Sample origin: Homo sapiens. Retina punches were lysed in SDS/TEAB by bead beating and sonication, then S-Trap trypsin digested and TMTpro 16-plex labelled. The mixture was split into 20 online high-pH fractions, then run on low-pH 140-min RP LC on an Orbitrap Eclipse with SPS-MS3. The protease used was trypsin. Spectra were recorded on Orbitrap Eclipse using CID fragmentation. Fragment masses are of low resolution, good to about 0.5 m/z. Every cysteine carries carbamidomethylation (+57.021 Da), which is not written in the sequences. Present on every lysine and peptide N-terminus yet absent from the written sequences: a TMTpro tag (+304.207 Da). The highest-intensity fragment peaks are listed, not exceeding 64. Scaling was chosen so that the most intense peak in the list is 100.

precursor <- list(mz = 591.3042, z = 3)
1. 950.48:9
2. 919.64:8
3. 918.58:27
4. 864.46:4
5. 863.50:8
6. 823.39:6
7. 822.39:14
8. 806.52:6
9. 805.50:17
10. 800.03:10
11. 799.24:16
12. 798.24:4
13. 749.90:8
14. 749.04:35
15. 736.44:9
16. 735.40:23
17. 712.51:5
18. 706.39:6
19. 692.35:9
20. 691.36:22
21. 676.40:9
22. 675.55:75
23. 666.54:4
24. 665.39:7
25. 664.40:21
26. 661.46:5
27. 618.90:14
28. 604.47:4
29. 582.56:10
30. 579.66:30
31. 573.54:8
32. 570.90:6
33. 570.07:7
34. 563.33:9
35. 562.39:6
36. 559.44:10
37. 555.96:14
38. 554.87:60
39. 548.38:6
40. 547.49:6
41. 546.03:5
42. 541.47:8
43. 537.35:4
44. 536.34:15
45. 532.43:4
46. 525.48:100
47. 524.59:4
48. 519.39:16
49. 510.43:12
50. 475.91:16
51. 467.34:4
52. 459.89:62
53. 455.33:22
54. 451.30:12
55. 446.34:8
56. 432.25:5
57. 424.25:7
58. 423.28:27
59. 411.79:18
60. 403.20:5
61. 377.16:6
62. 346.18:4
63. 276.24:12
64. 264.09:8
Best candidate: EEQMSQAQLFTR
Assignment confidence: 99%
Chemical formula: C69[13C]7H123N19[15N]2O25S; Monoisotopic mass: 1770.8895 Da; Precursor mass error: +0.7 ppm; Cleavages seen: 9 of 11; Protein match: Acyl-coenzyme A thioesterase THEM4 (THEM4, Q5T1C6); Location: 102-113; Precursor neutral mass: 1770.891 Da; Stretches of unproven order: E1-E2, T11-R12
Assignments:
- 276.24: y2
- 423.28: y3
- 424.25: y3 iso1
- 432.25: y7^2+
- 475.91: y8^2+
- 510.43: b6-H2O^2+
- 519.39: b6^2+ or y4-NH3
- 536.34: y4
- 537.35: y4 iso1
- 541.47: y9^2+
- 554.87: b7^2+
- 563.33: b2
- 618.90: b8^2+
- 664.40: y5
- 665.39: y5 iso1
- 675.55: b9^2+
- 691.36: b3
- 692.35: b3 iso1
- 735.40: y6
- 736.44: y6 iso1
- 749.04: b10^2+
- 822.39: b4
- 823.39: b4 iso1
- 863.50: y7
- 864.46: y7 iso1
- 950.48: y8